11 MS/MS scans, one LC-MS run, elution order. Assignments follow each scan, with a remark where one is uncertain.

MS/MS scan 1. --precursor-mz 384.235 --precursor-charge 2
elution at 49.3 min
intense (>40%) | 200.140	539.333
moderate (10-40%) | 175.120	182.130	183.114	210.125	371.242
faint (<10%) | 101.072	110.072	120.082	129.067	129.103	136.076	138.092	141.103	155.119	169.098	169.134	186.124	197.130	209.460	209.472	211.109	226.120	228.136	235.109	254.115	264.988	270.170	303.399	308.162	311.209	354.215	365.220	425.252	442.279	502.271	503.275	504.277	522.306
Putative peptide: QVPAPVR isolated at M+1 [highly likely, 95%]
Source protein: aldehyde dehydrogenase (NAD(+)) (Aldh7A1, Q8SXQ1) | Species: Drosophila melanogaster | Order not fixed by the main ion series: Q1-V2, P5-V6
Peaks accounted for:
* 175.120 = y1
* 371.242 = y3
* 442.279 = y4
* 539.333 = y5
* 270.170 = y5²⁺
* 228.136 = b2
* 354.215 = y3-NH3
* 425.252 = y4-NH3
* 522.306 = y5-NH3
* 210.125 = b2-H2O
* 211.109 = b2-NH3
* 308.162 = b3-NH3
* 101.072 = a1
* 200.140 = a2
* 141.103 = int PA-CO
* 169.098 = int PA
* 169.134 = int VP-CO
* 197.130 = int VP
* 365.220 = int VPAP

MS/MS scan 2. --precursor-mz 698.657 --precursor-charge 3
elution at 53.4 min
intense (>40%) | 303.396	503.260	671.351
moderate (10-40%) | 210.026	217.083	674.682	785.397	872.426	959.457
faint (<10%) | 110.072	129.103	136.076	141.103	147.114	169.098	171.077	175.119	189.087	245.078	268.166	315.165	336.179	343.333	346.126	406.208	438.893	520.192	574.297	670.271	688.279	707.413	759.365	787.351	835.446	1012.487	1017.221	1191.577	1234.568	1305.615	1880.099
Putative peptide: TDESSPAVASSTSSNPAPSSGR isolated at M+2 [almost certain, 99%]
Source protein: RH64870p (Ucp4A, Q9VX14) | Species: Drosophila melanogaster | Order not fixed by the main ion series: T1-D2, P6-A7, S10-T12, S19-G21
Peaks accounted for:
* 175.119 = y1
* 406.208 = y4
* 503.260 = y5
* 574.297 = y6
* 671.351 = y7
* 336.179 = y7²⁺
* 785.397 = y8
* 872.426 = y9
* 959.457 = y10
* 1234.568 = y13
* 1305.615 = y14
* 217.083 = b2
* 346.126 = b3
* 520.192 = b5
* 688.279 = b7
* 787.351 = b8
* 670.271 = b7-H2O
* 189.087 = a2
* 141.103 = int PA-CO
* 169.098 = int PA
* 245.078 = int DE
* 268.166 = int PAV

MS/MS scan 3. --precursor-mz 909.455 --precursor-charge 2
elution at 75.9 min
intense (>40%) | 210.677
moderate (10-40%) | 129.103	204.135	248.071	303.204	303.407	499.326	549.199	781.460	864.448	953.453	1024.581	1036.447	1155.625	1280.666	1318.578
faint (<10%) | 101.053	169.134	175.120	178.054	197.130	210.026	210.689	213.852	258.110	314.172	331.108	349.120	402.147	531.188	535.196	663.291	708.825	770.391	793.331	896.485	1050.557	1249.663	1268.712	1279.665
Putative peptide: SC(cam)TAEIMKDPGQPVVGK isolated at M+1 [almost certain, 99%]
Source protein: Sphingosine-1-phosphate lyase (Sply, Q9V7Y2) | Species: Drosophila melanogaster | Order not fixed by the main ion series: S1-C2, A4-E5, P10-Q12, P13-V14, G16-K17
Peaks accounted for:
* 204.135 = y2
* 303.204 = y3
* 499.326 = y5
* 781.460 = y8
* 896.485 = y9
* 1024.581 = y10
* 1155.625 = y11
* 1268.712 = y12
* 248.071 = b2
* 349.120 = b3
* 549.199 = b5
* 793.331 = b7
* 1036.447 = b9
* 1318.578 = b12
* 129.103 = y1-H2O
* 331.108 = b3-H2O
* 402.147 = b4-H2O
* 531.188 = b5-H2O
* 169.134 = int PV-CO
* 197.130 = int PV
* 314.172 = int AEI

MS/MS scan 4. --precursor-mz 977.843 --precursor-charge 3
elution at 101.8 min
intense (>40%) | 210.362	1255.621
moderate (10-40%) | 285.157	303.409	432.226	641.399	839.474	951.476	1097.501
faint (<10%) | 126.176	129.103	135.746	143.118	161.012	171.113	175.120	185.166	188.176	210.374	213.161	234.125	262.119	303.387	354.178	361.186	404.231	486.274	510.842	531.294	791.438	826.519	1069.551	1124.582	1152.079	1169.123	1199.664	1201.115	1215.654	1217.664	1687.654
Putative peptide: GINFVVYGQPQGHSAMAM(ox)TVGKPAAIAAK isolated at M+1 [about even, 55%] / GINFVVYGQPQGHSAM(ox)AMTVGKPAAIAAK isolated at M+1 [less likely, 35%]
The doubt is over which residue is modified.
Peaks accounted for (first sequence):
* 641.399 = y7
* 826.519 = y9
* 1069.551 = y22²⁺
* 171.113 = b2
* 285.157 = b3
* 432.226 = b4
* 531.294 = b5
* 129.103 = y1-H2O
* 143.118 = a2
* 404.231 = a4

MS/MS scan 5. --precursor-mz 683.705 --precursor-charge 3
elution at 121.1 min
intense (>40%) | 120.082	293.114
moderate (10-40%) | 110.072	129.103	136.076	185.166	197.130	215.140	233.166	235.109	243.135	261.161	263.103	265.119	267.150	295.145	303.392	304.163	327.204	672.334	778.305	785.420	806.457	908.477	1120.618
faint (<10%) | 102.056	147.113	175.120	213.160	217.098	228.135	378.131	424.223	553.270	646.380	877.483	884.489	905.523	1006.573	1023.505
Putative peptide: FFVQDSVYDKFVGQLKK isolated at M+1 [less likely, 35%]
Peaks accounted for:
* 147.113 = y1
* 877.483 = y15²⁺
* 295.145 = b2
* 129.103 = y1-H2O
* 267.150 = a2
* 304.163 = int FVG
* 120.082 = immonium F
* 136.076 = immonium Y

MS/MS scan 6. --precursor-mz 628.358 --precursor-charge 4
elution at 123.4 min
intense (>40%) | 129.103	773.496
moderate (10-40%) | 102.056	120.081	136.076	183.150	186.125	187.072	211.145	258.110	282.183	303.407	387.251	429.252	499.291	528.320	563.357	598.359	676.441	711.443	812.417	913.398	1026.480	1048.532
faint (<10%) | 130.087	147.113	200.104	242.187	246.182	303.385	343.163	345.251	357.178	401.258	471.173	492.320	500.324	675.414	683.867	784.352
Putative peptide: IKDAAVIGKPDEEAGELPLAFVVK isolated at M+1 [almost certain, 99%]
Source protein: Luciferin 4-monooxygenase (Dmel\CG6178, Q9VCC6) | Species: Drosophila melanogaster | Order not fixed by the main ion series: I1-K2, D3-A5, G8-E13, A14-E16
Peaks accounted for:
* 147.113 = y1
* 246.182 = y2
* 345.251 = y3
* 492.320 = y4
* 563.357 = y5
* 282.183 = y5²⁺
* 676.441 = y6
* 773.496 = y7
* 387.251 = y7²⁺
* 242.187 = b2
* 499.291 = b5
* 598.359 = b6
* 711.443 = b7
* 683.867 = b13²⁺
* 812.417 = b16²⁺
* 129.103 = y1-H2O
* 130.087 = y1-NH3
* 183.150 = int LP-CO
* 186.125 = int GK
* 187.072 = int DA
* 211.145 = int LP
* 258.110 = int DAA
* 357.178 = int DAAV
* 429.252 = int PLAF
* 471.173 = int PDEE
* 528.320 = int PLAFV
* 102.056 = immonium E
* 120.081 = immonium F

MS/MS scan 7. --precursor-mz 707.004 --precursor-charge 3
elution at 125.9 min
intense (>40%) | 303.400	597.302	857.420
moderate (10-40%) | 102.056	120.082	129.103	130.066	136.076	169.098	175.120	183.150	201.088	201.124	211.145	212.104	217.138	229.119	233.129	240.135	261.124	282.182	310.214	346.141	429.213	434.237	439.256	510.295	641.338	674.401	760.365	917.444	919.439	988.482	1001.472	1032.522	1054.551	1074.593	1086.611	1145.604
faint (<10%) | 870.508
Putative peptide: APIVEMFEAEGSPYYSTAR isolated at M+1 [almost certain, 99%]
Source protein: Probable methylcrotonoyl-CoA carboxylase beta chain, mitochondrial (Mccc2, Q9V9A7) | Species: Drosophila melanogaster | Order not fixed by the main ion series: A1-P2, V4-E5, F7-E8, G11-S12, S16-A18
Peaks accounted for:
* 175.120 = y1
* 434.237 = y4
* 597.302 = y5
* 760.365 = y6
* 857.420 = y7
* 429.213 = y7²⁺
* 1001.472 = y9
* 169.098 = b2
* 282.182 = b3
* 510.295 = b5
* 641.338 = b6
* 917.444 = b8
* 988.482 = b9
* 183.150 = int PI-CO
* 201.088 = int EA
* 201.124 = int VE-CO
* 211.145 = int PI
* 229.119 = int VE
* 233.129 = int PY-CO
* 261.124 = int PY
* 310.214 = int PIV
* 439.256 = int PIVE
* 102.056 = immonium E
* 120.082 = immonium F
* 136.076 = immonium Y

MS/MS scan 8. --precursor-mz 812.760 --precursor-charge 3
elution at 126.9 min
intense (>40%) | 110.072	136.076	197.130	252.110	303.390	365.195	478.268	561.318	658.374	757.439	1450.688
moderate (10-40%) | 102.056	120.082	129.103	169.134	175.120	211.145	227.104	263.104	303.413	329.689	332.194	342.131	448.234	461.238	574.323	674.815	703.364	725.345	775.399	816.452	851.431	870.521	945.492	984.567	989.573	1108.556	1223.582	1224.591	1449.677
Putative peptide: NHLPVPVINPEDYELEIEGGAK isolated at M+3 [highly likely, 90%]
Source protein: Sulfite oxidase, mitochondrial (shop, Q9VWP4) | Species: Drosophila melanogaster | Order not fixed by the main ion series: N1-H2, P4-V5, P10-E11, G19-K22
Peaks accounted for:
* 332.194 = y4
* 461.238 = y5
* 574.323 = y6
* 703.364 = y7
* 816.452 = y8
* 945.492 = y9
* 1108.556 = y10
* 1223.582 = y11
* 1449.677 = y13
* 725.345 = y13²⁺
* 252.110 = b2
* 365.195 = b3
* 561.318 = b5
* 658.374 = b6
* 329.689 = b6²⁺
* 757.439 = b7
* 870.521 = b8
* 984.567 = b9
* 129.103 = y1-H2O
* 169.134 = int PV-CO
* 197.130 = int PV
* 211.145 = int LP
* 227.104 = int PE
* 342.131 = int PED
* 102.056 = immonium E
* 110.072 = immonium H
* 136.076 = immonium Y
* 1224.591 = y11 M+1
* 1450.688 = y13 M+1

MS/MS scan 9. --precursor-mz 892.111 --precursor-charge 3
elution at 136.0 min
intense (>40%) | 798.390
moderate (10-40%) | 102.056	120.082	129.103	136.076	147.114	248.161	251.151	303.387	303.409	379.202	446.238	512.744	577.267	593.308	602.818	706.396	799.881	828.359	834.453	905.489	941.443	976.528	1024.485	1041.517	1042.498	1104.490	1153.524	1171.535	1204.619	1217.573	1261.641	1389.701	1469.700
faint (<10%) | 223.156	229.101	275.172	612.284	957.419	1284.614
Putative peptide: HITEMSELTEIGAGPMAAQIFGNAGK isolated at M+1 [almost certain, 99%]
Source protein: propanoyl-CoA C-acyltransferase (Dmel\CG17597, Q9VJ44) | Species: Drosophila melanogaster | Order not fixed by the main ion series: H1-I2, T3-M5, S6-E7, G12-A13, P15-M16, G22-N23, A24-G25
Peaks accounted for:
* 147.114 = y1
* 275.172 = y3
* 446.238 = y5
* 593.308 = y6
* 706.396 = y7
* 834.453 = y8
* 905.489 = y9
* 976.528 = y10
* 1204.619 = y12
* 602.818 = y12²⁺
* 1261.641 = y13
* 1389.701 = y15
* 251.151 = b2
* 612.284 = b5
* 828.359 = b7
* 941.443 = b8
* 1042.498 = b9
* 1171.535 = b10
* 1284.614 = b11
* 1469.700 = b14
* 129.103 = y1-H2O
* 1024.485 = b9-H2O
* 512.744 = b9-H2O²⁺
* 1153.524 = b10-H2O
* 577.267 = b10-H2O²⁺
* 223.156 = a2
* 229.101 = int PM
* 102.056 = immonium E
* 120.082 = immonium F

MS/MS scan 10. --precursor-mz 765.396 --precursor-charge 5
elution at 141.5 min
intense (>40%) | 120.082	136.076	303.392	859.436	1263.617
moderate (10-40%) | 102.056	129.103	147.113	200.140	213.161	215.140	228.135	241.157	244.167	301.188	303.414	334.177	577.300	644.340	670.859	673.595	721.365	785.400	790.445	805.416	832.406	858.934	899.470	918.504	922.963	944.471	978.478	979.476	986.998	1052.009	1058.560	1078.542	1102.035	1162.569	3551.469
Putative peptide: NGTTLKEEAINLGYLTEQQFNDWVRPEQMLGPK isolated at M+3 [highly likely, 85%] / NGTTLKEEAIN(deam)LGYLTEQQFNDWVRPEQMLGPK isolated at M+2 [less likely, 5%]
The extra dalton could be deamidation or an isotope peak.
Source protein: fumarate hydratase (Fum1, Q8SXM1) | Species: Drosophila melanogaster | Order not fixed by the main ion series: N1-A9, I10-L15, T16-E17, N21-D22, W23-R25, P26-L30
Peaks accounted for (first sequence):
* 147.113 = y1
* 244.167 = y2
* 301.188 = y3
* 899.470 = y8
* 670.859 = y11²⁺
* 785.400 = y13²⁺
* 858.934 = y14²⁺
* 922.963 = y15²⁺
* 986.998 = y16²⁺
* 1102.035 = y18²⁺
* 944.471 = b9
* 129.103 = y1-H2O
* 978.478 = y16-NH3²⁺
* 577.300 = b11-H2O²⁺
* 334.177 = int LGY
* 102.056 = immonium E
* 120.082 = immonium F
* 136.076 = immonium Y
* 859.436 = y14²⁺ M+1

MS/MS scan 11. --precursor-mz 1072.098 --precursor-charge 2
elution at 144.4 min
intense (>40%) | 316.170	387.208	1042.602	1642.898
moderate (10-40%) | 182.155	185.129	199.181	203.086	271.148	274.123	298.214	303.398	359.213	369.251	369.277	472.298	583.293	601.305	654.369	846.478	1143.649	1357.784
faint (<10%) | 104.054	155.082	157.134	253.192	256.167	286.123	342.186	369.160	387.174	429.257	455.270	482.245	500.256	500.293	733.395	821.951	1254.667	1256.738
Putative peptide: IAMAIPGMTLTPVLMNVLEK isolated at M+1 [almost certain, 99%]
Source protein: Sideroflexin-1-3 (Sfxn1-3, Q9VN13) | Species: Drosophila melanogaster | Order not fixed by the main ion series: I1-A2, P6-G7, P12-V13, M15-K20
Peaks accounted for:
* 733.395 = y6
* 846.478 = y7
* 1042.602 = y9
* 1143.649 = y10
* 1256.738 = y11
* 1357.784 = y12
* 1642.898 = y15
* 821.951 = y15²⁺
* 185.129 = b2
* 316.170 = b3
* 387.208 = b4
* 500.293 = b5
* 654.369 = b7
* 157.134 = a2
* 359.213 = a4
* 472.298 = a5
* 155.082 = int PG
* 203.086 = int AM
* 274.123 = int AMA
* 286.123 = int PGM
* 387.174 = int PGMT
* 500.256 = int PGMTL
* 601.305 = int PGMTLT
* 104.054 = immonium M

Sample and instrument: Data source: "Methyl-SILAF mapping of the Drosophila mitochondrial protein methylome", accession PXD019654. The sample was obtained from Drosophila melanogaster. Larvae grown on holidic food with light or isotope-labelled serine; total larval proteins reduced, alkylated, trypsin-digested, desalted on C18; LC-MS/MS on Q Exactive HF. The proteins had been digested by trypsin. Note that fragmentation was by HCD.